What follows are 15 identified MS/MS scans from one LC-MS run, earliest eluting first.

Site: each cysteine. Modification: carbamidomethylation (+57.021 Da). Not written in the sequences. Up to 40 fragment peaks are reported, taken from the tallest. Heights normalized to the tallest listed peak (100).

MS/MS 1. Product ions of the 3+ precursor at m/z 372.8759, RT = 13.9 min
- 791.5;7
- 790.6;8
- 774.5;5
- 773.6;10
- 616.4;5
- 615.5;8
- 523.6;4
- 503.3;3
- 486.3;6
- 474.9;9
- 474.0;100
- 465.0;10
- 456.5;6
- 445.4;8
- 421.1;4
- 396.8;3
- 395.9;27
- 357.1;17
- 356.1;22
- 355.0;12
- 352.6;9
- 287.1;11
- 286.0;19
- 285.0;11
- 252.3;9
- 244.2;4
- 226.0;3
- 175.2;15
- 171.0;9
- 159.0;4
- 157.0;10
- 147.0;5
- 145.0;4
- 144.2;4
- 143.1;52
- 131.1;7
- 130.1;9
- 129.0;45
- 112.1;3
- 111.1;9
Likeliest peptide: AVGVSAETARR (prob. 99%)
Identified fragments: a2 143.1; b2 171.0; y1 175.2; y4++ 252.3; y6++ 352.6; y7++ 395.9; y8++ 445.4; y9++ 474.0; y4-NH3 486.3; y4 503.3; y10++ 523.6; y7 790.6

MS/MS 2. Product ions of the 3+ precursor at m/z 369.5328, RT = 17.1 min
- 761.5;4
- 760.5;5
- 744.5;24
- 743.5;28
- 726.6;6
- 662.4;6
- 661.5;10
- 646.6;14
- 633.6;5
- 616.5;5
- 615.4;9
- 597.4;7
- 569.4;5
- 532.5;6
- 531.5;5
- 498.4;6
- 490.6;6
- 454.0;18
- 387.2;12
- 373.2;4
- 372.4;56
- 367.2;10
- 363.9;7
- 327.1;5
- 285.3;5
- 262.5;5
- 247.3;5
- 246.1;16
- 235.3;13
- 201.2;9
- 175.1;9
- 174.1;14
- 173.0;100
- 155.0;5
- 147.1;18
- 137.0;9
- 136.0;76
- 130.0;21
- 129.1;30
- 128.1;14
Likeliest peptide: TVYPDREVK (prob. 99%)
Identified fragments: y1-H2O 129.1; immonium Y 136.0; y1 147.1; a2 173.0; b2 201.2; y2 246.1; b6++ 367.2; y6++ 372.4; y7++ 454.0; y4 531.5; y5 646.6; y6 743.5

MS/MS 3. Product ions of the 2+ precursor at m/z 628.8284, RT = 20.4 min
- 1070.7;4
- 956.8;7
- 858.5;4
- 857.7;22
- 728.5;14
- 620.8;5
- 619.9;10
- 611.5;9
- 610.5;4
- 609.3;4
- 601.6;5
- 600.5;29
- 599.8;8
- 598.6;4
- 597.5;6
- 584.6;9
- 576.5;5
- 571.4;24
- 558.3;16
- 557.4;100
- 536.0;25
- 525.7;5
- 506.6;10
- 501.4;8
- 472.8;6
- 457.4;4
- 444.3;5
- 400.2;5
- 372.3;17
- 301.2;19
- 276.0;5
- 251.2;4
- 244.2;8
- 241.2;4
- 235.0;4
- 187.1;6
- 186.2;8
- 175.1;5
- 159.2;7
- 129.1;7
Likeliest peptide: DANVEKVEAGPK (prob. 99%)
Identified fragments: y1-H2O 129.1; a2 159.2; y2 244.2; b3 or y3 301.2; y4 372.3; b4 400.2; y10++ 536.0; y11++ 571.4; y6 600.5; y6 iso1 601.6; precursor-H2O++ 619.9; y7 728.5; y8 857.7; y8 iso1 858.5; y10 1070.7

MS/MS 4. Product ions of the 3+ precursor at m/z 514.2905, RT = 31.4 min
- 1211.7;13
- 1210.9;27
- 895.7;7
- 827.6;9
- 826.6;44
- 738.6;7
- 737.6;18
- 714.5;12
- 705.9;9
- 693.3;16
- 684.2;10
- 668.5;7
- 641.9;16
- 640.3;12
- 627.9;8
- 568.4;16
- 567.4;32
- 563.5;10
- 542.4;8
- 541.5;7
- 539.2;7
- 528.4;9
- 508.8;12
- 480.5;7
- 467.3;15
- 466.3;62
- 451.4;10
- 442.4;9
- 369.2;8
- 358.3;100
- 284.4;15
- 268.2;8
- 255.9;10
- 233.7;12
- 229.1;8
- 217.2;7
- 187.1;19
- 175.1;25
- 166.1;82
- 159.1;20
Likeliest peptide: IQRLEADGVIDRR (prob. 99%)
Identified fragments: y2++ 166.1; y1 175.1; y6++ 358.3; b8++ or y8-H2O++ 442.4; y8++ 451.4; b10-H2O++ 539.2; y4-H2O 541.5; y4-NH3 542.4; y10-H2O++ 563.5; b5 640.3; b12++ 684.2; y12++ 714.5; b7 826.6; b7 iso1 827.6; b11 1210.9; b11 iso1 1211.7

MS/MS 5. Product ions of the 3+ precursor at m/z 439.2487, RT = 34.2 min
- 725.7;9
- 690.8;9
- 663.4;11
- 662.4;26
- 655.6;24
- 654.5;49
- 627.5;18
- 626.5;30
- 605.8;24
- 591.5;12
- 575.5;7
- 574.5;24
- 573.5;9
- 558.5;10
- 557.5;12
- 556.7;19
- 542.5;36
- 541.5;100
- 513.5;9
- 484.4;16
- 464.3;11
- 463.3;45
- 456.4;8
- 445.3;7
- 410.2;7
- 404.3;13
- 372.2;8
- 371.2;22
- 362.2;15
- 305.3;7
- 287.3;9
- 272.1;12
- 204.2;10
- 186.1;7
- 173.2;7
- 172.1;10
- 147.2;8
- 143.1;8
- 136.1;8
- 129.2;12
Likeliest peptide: RDVLGIAQTGTGK (prob. 99%)
Identified fragments: a1 or y1-H2O 129.2; y1 147.2; y2 204.2; b2 272.1; y3-H2O or y6-H2O++ 287.3; y3 305.3; y4 362.2; b3 371.2; b3 iso1 372.2; y5-H2O 445.3; a4 456.4; y5 463.3; y5 iso1 464.3; b4 484.4; b5 541.5; b5 iso1 542.5; y6 591.5; b6 654.5; b6 iso1 655.6; y7 662.4; y7 iso1 663.4; b7 725.7

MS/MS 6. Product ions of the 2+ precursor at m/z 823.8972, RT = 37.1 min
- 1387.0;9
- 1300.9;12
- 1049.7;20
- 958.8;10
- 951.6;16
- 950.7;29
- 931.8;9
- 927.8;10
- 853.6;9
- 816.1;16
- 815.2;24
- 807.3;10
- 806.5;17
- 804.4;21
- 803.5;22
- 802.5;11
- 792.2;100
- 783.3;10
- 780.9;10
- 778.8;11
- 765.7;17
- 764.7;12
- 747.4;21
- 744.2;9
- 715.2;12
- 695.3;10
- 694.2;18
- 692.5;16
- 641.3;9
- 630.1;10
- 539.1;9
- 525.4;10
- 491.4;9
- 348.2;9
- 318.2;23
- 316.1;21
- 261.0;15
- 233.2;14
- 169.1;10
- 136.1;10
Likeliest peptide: M[Oxidation]ISSYVGENKEFAR (prob. 90%)
Identified fragments: immonium Y 136.1; a2 233.2; b2 261.0; b3 348.2; y9++ 525.4; y12++ 694.2; y6-NH3 747.4; y6 764.7; precursor-H2O++ 815.2; y8 950.7; y8 iso1 951.6; y9 1049.7; y12 1387.0

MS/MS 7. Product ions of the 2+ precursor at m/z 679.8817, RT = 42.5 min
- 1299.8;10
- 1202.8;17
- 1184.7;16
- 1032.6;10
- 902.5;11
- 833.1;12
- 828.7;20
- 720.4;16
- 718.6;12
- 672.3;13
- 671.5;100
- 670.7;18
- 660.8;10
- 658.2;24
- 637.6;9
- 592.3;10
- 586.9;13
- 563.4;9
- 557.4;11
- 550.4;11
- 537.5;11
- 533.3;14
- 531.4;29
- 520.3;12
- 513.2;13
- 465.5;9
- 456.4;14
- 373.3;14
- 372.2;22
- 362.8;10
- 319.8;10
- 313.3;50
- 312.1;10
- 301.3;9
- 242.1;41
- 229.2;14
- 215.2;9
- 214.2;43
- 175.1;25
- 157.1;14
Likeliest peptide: RAVVWSETIAAR (prob. 98%)
Identified fragments: y1-H2O 157.1; y1 175.1; y2-NH3 229.2; b8++ 465.5; y5 531.4; b10++ or y10-H2O++ 557.4; precursor-H2O++ 670.7; y9 1032.6; b11 1184.7

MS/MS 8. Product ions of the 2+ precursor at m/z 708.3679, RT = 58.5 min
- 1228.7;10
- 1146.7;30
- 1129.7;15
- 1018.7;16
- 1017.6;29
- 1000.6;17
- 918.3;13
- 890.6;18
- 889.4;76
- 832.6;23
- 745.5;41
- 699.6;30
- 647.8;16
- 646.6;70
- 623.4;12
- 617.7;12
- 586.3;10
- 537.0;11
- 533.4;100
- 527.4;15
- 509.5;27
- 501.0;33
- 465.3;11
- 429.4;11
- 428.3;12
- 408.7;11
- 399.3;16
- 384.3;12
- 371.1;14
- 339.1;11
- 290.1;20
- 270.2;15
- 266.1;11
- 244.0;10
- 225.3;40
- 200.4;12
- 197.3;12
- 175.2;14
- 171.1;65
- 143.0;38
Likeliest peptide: VAVEQGSVIGWDR (prob. 99%)
Identified fragments: a2 143.0; b2 171.1; y1 175.2; b3 270.2; y2 290.1; b4 399.3; b5-H2O or y9++ 509.5; b5 527.4; y4 533.4; y11++ 623.4; y5 646.6; y5 iso1 647.8; precursor-H2O++ 699.6; y6 745.5; y7 832.6; y8 889.4; y8 iso1 890.6; y9-NH3 1000.6; y9 1017.6; y9 iso1 1018.7; y10-NH3 1129.7; y10 1146.7; y11-NH3 1228.7

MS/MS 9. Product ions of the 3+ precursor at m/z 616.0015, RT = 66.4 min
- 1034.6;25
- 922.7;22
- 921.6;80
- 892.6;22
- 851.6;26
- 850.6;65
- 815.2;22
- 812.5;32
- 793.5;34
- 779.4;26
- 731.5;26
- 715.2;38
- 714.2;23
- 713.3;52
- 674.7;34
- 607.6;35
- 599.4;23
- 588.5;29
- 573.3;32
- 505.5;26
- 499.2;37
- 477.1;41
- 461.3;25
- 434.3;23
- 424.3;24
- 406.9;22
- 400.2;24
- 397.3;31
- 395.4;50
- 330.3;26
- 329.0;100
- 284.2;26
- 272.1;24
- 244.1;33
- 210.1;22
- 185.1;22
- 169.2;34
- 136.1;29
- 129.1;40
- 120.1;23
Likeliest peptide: ECGAPVVVIAGGEPLLHK (prob. 99%)
Identified fragments: y1-H2O 129.1; b2-H2O 272.1; y2 284.2; y3 397.3; b4-H2O 400.2; b8++ 406.9; y9++ 461.3; y14+++ 477.1; b10++ 499.2; y17+++ 573.3; y5 607.6; b7 713.3; b7 iso1 714.2; y14++ 715.2; y16++ 779.4; y7 793.5; b8 812.5; y8 or b17++ 850.6; y9 921.6; y9 iso1 922.7; y10 1034.6

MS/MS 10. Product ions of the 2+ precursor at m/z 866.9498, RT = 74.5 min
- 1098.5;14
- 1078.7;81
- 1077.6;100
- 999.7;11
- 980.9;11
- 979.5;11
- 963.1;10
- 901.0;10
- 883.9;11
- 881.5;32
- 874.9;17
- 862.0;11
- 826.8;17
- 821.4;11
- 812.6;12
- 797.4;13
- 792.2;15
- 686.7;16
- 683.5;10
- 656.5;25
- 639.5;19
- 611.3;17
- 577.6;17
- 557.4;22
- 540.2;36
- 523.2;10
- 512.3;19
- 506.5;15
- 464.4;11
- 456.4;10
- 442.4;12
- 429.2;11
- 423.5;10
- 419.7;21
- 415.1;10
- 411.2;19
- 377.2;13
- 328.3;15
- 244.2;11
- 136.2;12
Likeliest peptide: VTQNNVPVPMYIMAR (prob. 90%)
Identified fragments: immonium Y 136.2; y3 377.2; b5 557.4; b6-NH3 639.5; b6 656.5; y7 881.5; y9 1077.6; y9 iso1 1078.7

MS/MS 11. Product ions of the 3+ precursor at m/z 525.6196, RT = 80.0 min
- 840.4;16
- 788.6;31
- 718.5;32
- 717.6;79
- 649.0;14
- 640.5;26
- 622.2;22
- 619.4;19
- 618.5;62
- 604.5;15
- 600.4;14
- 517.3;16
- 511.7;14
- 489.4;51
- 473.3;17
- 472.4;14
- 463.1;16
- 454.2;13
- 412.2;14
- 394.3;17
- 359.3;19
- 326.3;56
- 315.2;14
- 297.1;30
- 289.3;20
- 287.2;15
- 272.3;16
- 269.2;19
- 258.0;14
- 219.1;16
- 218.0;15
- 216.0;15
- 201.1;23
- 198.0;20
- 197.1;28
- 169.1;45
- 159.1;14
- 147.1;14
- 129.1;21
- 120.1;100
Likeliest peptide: AGSVPVEFAVESLAAK (prob. 99%)
Identified fragments: immonium F 120.1; b2 129.1; y1 147.1; y3-NH3 272.3; y3 289.3; b4 315.2; y7++ 359.3; b5-H2O or b8++ 394.3; b5 412.2; y5-NH3 472.4; y5 489.4; y6 618.5; y6 iso1 619.4; y12-H2O++ 622.2; b7 640.5; y7 717.6; y7 iso1 718.5; y8 788.6

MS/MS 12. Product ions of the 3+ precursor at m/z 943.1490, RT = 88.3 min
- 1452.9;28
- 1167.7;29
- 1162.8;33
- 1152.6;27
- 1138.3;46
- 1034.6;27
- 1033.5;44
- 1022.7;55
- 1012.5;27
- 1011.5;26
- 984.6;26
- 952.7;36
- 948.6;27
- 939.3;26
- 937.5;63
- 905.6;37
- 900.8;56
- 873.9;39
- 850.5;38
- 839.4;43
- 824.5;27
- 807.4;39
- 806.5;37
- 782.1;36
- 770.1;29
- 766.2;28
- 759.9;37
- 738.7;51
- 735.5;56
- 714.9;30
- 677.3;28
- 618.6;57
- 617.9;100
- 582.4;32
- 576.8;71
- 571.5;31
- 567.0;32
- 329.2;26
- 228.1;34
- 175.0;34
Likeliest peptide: GGPIRGEDVAAELSVTLEQVAGEDKMR (prob. 90%)
Identified fragments: y1 175.0; b12++ 576.8; b14++ 677.3; y6 735.5; y13++ 738.7; y14++ 782.1; y7 806.5; b17-H2O++ 824.5; y8 905.6; precursor-H2O+++ 937.5; b10 952.7; b20++ 1011.5; y9 1033.5; y9 iso1 1034.6; b12 1152.6; y10 1162.8

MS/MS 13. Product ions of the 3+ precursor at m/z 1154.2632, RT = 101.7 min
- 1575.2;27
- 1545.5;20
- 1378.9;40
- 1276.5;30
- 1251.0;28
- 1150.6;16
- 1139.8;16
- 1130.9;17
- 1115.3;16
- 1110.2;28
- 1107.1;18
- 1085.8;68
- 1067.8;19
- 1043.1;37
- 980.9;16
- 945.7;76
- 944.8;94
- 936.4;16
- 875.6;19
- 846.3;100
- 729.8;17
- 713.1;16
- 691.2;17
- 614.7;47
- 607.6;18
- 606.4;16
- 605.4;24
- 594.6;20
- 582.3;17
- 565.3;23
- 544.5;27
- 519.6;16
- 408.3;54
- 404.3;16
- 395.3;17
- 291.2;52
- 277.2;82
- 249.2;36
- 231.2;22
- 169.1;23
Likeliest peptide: LYMVDITGKVEQPVPTPSFASDPTWSPLLSGK (prob. 90%)
Identified fragments: a2 249.2; b2 277.2; y3 291.2; y4 404.3; b3 408.3; y6 614.7; b8-H2O 875.6; y18++ 944.8; y10-H2O 1067.8; y10 1085.8

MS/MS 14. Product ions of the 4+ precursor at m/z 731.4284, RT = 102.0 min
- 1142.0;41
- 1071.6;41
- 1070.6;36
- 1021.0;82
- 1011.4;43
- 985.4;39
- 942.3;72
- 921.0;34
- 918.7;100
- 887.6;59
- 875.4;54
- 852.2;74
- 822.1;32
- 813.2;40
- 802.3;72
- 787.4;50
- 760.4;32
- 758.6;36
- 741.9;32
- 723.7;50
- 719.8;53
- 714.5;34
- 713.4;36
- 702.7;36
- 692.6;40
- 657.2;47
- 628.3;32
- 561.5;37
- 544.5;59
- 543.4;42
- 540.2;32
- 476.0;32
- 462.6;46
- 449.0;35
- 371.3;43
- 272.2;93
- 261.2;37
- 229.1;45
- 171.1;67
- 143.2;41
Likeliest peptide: VAEAVAAATRPVILIAHSLGVVAAVEAAPR (prob. 90%)
Identified fragments: a2 143.2; b2 171.1; y2 or a3 272.2; b4 371.3; y5 543.4; y7 713.4; y27+++ 875.4; b21++ 1021.0; y21++ or b22++ 1070.6

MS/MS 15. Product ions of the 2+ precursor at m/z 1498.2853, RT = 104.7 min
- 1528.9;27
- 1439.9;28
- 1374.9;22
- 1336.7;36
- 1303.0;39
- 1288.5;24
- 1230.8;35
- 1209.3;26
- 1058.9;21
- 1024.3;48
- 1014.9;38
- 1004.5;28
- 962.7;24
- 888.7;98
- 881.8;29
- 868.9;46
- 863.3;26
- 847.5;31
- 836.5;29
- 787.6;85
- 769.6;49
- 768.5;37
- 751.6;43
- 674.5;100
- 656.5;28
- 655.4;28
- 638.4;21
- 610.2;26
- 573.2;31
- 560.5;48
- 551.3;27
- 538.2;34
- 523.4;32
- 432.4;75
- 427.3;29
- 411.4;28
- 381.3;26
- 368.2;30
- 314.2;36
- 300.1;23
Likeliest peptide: AGLLANDIITQIDEDQVQGLTLNQAVDK (prob. 90%)
Identified fragments: y4 432.4; b6-NH3 523.4; y5 560.5; b7-NH3 638.4; b7 655.4; y6 674.5; b8-NH3 751.6; b8 768.5; y7-H2O 769.6; y7 787.6; b9 881.8; y8 888.7; a14 1439.9; y14 1528.9

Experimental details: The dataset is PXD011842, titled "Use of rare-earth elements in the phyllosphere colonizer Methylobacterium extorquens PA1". Source species: Methylorubrum extorquens PA1. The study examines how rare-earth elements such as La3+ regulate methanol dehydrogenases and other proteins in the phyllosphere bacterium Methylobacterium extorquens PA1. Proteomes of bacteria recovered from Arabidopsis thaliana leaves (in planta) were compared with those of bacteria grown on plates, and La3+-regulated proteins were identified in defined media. Recorded for this sample: strain: PA1; material: bacterial cells. Proteins were cut into peptides with trypsin. Fragmentation by HCD; spectra measured on Orbitrap Fusion. Fragment m/z values are accurate only to about 0.5.